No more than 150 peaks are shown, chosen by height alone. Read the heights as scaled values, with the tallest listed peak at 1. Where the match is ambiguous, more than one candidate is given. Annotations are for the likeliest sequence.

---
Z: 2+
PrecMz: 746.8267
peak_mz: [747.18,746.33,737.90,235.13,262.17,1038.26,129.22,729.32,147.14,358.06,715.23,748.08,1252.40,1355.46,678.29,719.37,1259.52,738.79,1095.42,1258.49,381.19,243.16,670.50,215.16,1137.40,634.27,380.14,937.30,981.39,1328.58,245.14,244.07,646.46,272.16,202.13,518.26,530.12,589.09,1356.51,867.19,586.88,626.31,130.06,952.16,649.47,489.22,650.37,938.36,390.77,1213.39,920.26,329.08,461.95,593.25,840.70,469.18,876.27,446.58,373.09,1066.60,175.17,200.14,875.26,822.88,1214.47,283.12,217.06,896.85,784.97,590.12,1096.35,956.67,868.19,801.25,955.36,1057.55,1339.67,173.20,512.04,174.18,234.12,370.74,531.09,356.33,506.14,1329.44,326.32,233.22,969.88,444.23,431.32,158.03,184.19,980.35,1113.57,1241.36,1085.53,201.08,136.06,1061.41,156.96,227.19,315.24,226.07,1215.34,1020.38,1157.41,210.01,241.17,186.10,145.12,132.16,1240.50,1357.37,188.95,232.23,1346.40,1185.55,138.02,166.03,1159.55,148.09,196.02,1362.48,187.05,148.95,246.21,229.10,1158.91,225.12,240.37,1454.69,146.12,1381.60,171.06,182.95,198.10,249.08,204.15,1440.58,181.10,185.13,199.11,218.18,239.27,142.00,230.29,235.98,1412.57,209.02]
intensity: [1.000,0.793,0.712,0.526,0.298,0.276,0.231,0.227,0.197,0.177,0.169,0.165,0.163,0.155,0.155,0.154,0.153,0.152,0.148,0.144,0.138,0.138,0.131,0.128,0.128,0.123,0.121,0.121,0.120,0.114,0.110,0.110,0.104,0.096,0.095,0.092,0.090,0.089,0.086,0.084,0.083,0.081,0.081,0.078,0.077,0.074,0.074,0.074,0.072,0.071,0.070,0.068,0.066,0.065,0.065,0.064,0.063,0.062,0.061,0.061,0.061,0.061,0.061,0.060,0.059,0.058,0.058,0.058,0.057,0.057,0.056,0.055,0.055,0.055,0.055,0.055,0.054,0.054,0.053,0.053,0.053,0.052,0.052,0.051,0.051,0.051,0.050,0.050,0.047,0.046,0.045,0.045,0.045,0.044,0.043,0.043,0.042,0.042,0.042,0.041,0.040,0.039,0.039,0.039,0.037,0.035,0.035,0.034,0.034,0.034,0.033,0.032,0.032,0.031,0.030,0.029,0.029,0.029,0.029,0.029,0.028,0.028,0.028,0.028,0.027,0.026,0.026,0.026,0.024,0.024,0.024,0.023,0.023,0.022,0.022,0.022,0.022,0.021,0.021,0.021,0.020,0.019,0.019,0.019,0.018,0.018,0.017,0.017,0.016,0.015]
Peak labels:
147.14	y(1)
262.17	y(2)
981.39	y(8)
1095.42	y(9)
1258.49	y(10)
1355.46	y(11)
678.29	y(11)^2+
235.13	b(2)
626.31	b(5)
955.36	b(8)
129.22	y(1)-H2O
245.14	y(2)-NH3
634.27	y(5)-H2O
1240.50	y(10)-H2O
217.06	b(2)-H2O
380.14	b(3)-H2O
937.30	b(8)-H2O
1328.58	b(11)-H2O
737.90	precursor-H2O^2+
136.06	immonium Y
1096.35	y(9) M+1
1356.51	y(11) M+1
Top hit: HPYNNNTNFEDK
Confidence: 99%
Theoretical neutral mass: 1491.6379 Da
Precursor error: +0.7 ppm
Matched intensity: 28%
Bonds covered: 8 of 11
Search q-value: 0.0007
Organism: Homo sapiens
Neutral mass: 1491.639 Da
Residues the ladder does not order: N6-N8, F9-E10

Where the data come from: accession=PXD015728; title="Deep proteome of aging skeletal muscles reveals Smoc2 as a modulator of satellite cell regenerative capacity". Derived from Homo sapiens. Proteolytic enzyme: trypsin. Acquisition was done on Orbitrap Fusion Lumos. Expect fragment mass errors of up to 0.5 m/z.